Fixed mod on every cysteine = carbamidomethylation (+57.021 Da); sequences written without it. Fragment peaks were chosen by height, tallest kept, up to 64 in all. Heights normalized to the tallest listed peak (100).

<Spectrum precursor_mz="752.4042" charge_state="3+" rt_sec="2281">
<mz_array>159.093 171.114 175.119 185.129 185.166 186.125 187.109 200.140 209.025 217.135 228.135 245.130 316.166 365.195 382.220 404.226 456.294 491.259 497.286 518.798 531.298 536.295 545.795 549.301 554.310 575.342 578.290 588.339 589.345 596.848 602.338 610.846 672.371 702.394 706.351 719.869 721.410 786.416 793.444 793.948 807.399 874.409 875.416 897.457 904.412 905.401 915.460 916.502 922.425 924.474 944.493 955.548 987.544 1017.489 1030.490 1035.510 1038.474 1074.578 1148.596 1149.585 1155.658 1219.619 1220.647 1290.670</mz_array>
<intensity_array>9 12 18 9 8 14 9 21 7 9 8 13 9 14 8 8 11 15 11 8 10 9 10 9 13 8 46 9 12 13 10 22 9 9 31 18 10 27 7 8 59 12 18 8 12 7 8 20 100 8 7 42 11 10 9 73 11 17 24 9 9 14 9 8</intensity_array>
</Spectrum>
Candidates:
* NLHK[+43.0058]GKPFAALLDTQSSTAGR: likely, 70%
* NLHKGK[+43.0058]PFAALLDTQSSTAGR: long shot, 15%
These differ only in where the modification sits.
Precursor neutral mass: 2254.191 Da
Peak labels (best match): 175.119 (y1+) | 404.226 (y4+) | 491.259 (y5+) | 578.290 (y6+) | 706.351 (y7+) | 807.399 (y8+) | 922.425 (y9+) | 1035.510 (y10+) | 1148.596 (y11+) | 1290.670 (y13+) | 228.135 (b2+) | 365.195 (b3+) | 536.295 (b4+) | 721.410 (b6+) | 554.310 (b10++) | 610.846 (b11++) | 904.412 (y9-H2O+) | 905.401 (y9-NH3+) | 545.795 (b10-NH3++) | 602.338 (b11-NH3++) | 200.140 (a2+) | 185.129 (internal AL) | 186.125 (internal GK) | 217.135 (internal PF-CO) | 245.130 (internal PF) | 316.166 (internal PFA)

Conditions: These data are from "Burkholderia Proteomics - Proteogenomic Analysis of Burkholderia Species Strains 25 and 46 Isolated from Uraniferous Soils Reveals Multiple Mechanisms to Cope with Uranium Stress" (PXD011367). Source species: Burkholderia sp. H5.7(2011). Recorded for this sample: strain: SRS-46; genome: SAMN08567954; material: cells; treatment: untreated (no uranium); dose: 0 µM uranium; time: 1 day; medium: 4 M medium with 0.04% yeast extract. Digest: trypsin. The mass spectrometer was Q Exactive.